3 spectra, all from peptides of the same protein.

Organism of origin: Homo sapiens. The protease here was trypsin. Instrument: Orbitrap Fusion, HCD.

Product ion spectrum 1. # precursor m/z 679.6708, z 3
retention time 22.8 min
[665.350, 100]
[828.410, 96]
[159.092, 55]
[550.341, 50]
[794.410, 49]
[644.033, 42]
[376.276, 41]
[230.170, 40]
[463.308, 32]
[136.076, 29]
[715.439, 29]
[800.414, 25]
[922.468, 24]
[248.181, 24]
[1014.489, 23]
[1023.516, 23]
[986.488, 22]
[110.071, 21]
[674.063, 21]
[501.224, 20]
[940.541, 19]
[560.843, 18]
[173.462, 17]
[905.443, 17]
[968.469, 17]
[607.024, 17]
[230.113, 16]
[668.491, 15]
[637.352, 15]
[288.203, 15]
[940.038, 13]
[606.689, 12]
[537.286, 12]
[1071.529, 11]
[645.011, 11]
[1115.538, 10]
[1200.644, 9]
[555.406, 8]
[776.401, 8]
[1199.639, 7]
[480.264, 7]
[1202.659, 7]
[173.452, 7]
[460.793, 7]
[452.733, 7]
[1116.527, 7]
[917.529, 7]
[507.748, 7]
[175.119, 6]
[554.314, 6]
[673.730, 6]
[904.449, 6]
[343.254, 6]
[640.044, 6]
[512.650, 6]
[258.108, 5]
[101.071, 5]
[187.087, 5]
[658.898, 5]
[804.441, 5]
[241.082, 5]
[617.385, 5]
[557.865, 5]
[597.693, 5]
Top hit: (tmt)-SYGQYWTQEDSSK(tmt) (99%)
Ion assignments:
[665.350, 100] <b(4)>
[828.410, 96] <b(5)>
[159.092, 55] <Imm-W>
[550.341, 50] <y(3)>
[794.410, 49] <y(5)>
[644.033, 42] <none>
[376.276, 41] <y(1)>
[230.170, 40] <tag ion>
[463.308, 32] <y(2)>
[136.076, 29] <Imm-Y>
[715.439, 29] <none>
[800.414, 25] <a(5)>
[922.468, 24] <y(6)>
[248.181, 24] <none>
[1014.489, 23] <b(6)>
[1023.516, 23] <y(7)>
[986.488, 22] <a(6)>
[110.071, 21] <none>
[674.063, 21] <none>
[501.224, 20] <none>
[940.541, 19] <none>
[560.843, 18] <none>
[173.462, 17] <none>
[905.443, 17] <y(6)-NH3>
[968.469, 17] <none>
[607.024, 17] <none>
[230.113, 16] <internal TQ>
[668.491, 15] <none>
[637.352, 15] <a(4)>
[288.203, 15] <none>
[940.038, 13] <none>
[606.689, 12] <none>
[537.286, 12] <b(3)>
[1071.529, 11] <none>
[645.011, 11] <none>
[1115.538, 10] <b(7)>
[1200.644, 9] <none>
[555.406, 8] <none>
[776.401, 8] <y(5)-H2O>
[1199.639, 7] <none>
[480.264, 7] <b(2)>
[1202.659, 7] <none>
[173.452, 7] <none>
[460.793, 7] <none>
[452.733, 7] <y(6)-H2O²⁺>
[1116.527, 7] <none>
[917.529, 7] <none>
[507.748, 7] <none>
[175.119, 6] <none>
[554.314, 6] <none>
[673.730, 6] <none>
[904.449, 6] <none>
[343.254, 6] <none>
[640.044, 6] <none>
[512.650, 6] <none>
[258.108, 5] <internal QE>
[101.071, 5] <Imm-Q>
[187.087, 5] <none>
[658.898, 5] <none>
[804.441, 5] <none>
[241.082, 5] <none>
[617.385, 5] <none>
[557.865, 5] <none>
[597.693, 5] <none>

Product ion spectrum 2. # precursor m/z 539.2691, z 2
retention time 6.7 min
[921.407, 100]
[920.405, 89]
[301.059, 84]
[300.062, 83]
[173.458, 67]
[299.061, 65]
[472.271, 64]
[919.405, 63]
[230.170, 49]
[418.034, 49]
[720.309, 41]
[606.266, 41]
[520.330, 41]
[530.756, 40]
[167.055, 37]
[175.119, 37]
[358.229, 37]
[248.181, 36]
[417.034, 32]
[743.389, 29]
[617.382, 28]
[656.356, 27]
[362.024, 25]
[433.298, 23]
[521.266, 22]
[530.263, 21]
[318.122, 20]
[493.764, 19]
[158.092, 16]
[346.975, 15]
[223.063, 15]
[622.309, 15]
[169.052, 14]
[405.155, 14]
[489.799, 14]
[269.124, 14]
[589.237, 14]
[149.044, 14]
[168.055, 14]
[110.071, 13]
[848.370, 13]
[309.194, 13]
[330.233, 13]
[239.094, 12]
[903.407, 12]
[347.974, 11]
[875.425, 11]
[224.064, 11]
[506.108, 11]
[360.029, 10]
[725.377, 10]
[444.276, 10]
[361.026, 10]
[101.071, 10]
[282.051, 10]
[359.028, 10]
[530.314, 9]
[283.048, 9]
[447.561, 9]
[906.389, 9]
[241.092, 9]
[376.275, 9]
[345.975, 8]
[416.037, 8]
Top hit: (tmt)-QNPSSC(cam)R (98%)
Ion assignments:
[921.407, 100] <none>
[920.405, 89] <none>
[301.059, 84] <none>
[300.062, 83] <none>
[173.458, 67] <none>
[299.061, 65] <none>
[472.271, 64] <b(2)>
[919.405, 63] <none>
[230.170, 49] <tag ion>
[418.034, 49] <none>
[720.309, 41] <y(6)>
[606.266, 41] <y(5)>
[520.330, 41] <none>
[530.756, 40] <p-NH3²⁺>
[167.055, 37] <none>
[175.119, 37] <y(1)>
[358.229, 37] <b(1)>
[248.181, 36] <none>
[417.034, 32] <none>
[743.389, 29] <b(5)>
[617.382, 28] <none>
[656.356, 27] <b(4)>
[362.024, 25] <none>
[433.298, 23] <none>
[521.266, 22] <none>
[530.263, 21] <p-H2O²⁺>
[318.122, 20] <y(2)-NH3>
[493.764, 19] <none>
[158.092, 16] <y(1)-NH3>
[346.975, 15] <none>
[223.063, 15] <none>
[622.309, 15] <none>
[169.052, 14] <none>
[405.155, 14] <y(3)-NH3>
[489.799, 14] <none>
[269.124, 14] <none>
[589.237, 14] <y(5)-NH3>
[149.044, 14] <none>
[168.055, 14] <none>
[110.071, 13] <none>
[848.370, 13] <none>
[309.194, 13] <none>
[330.233, 13] <a(1)>
[239.094, 12] <none>
[903.407, 12] <none>
[347.974, 11] <none>
[875.425, 11] <none>
[224.064, 11] <none>
[506.108, 11] <none>
[360.029, 10] <none>
[725.377, 10] <b(5)-H2O>
[444.276, 10] <a(2)>
[361.026, 10] <none>
[101.071, 10] <Imm-Q>
[282.051, 10] <none>
[359.028, 10] <none>
[530.314, 9] <none>
[283.048, 9] <none>
[447.561, 9] <none>
[906.389, 9] <none>
[241.092, 9] <none>
[376.275, 9] <none>
[345.975, 8] <none>
[416.037, 8] <none>

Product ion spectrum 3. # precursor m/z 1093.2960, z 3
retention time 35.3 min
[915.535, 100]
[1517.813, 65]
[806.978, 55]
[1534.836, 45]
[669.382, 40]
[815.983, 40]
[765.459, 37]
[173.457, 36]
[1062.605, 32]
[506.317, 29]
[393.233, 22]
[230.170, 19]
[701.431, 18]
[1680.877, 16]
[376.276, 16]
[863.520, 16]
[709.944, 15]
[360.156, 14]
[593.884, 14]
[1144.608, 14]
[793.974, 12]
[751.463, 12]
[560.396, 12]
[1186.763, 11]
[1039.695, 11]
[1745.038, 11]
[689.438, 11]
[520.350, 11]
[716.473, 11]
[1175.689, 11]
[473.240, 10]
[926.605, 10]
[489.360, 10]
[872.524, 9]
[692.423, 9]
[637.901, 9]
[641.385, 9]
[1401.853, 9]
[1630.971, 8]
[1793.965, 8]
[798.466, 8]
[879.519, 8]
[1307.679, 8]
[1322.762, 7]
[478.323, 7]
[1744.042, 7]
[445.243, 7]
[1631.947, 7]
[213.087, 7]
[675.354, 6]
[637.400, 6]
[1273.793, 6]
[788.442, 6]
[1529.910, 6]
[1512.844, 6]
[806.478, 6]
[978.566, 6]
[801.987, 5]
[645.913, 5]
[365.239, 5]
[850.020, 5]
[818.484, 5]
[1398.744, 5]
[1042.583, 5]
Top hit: (tmt)-EK(tmt)PIIFSQQTLPDFLFPEEALK(tmt) (99%)
Ion assignments:
[915.535, 100] <y(6)>
[1517.813, 65] <y(11)-NH3>
[806.978, 55] <b(10)-H2O²⁺>
[1534.836, 45] <y(11)>
[669.382, 40] <none>
[815.983, 40] <b(10)²⁺>
[765.459, 37] <b(9)²⁺>
[173.457, 36] <none>
[1062.605, 32] <y(7)>
[506.317, 29] <none>
[393.233, 22] <none>
[230.170, 19] <tag ion>
[701.431, 18] <b(8)²⁺>
[1680.877, 16] <none>
[376.276, 16] <y(1)>
[863.520, 16] <b(11)-H2O²⁺>
[709.944, 15] <none>
[360.156, 14] <internal PDF>
[593.884, 14] <b(6)²⁺>
[1144.608, 14] <none>
[793.974, 12] <none>
[751.463, 12] <none>
[560.396, 12] <y(3)>
[1186.763, 11] <b(6)>
[1039.695, 11] <b(5)>
[1745.038, 11] <b(11) 13C>
[689.438, 11] <y(4)>
[520.350, 11] <b(5)²⁺>
[716.473, 11] <b(2)>
[1175.689, 11] <y(8)>
[473.240, 10] <internal LPDF>
[926.605, 10] <b(4)>
[489.360, 10] <y(2)>
[872.524, 9] <b(11)²⁺>
[692.423, 9] <b(8)-H2O²⁺>
[637.901, 9] <b(7)²⁺ 13C>
[641.385, 9] <none>
[1401.853, 9] <b(8)>
[1630.971, 8] <b(10)>
[1793.965, 8] <none>
[798.466, 8] <none>
[879.519, 8] <none>
[1307.679, 8] <none>
[1322.762, 7] <y(9)>
[478.323, 7] <none>
[1744.042, 7] <b(11)>
[445.243, 7] <none>
[1631.947, 7] <none>
[213.087, 7] <internal PD>
[675.354, 6] <none>
[637.400, 6] <b(7)²⁺>
[1273.793, 6] <b(7)>
[788.442, 6] <none>
[1529.910, 6] <b(9)>
[1512.844, 6] <none>
[806.478, 6] <none>
[978.566, 6] <b(13)²⁺>
[801.987, 5] <none>
[645.913, 5] <none>
[365.239, 5] <none>
[850.020, 5] <none>
[818.484, 5] <y(5)>
[1398.744, 5] <none>
[1042.583, 5] <none>

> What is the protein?
Centrosome-associated protein ALMS1 (ALMS1, Q8TCU4).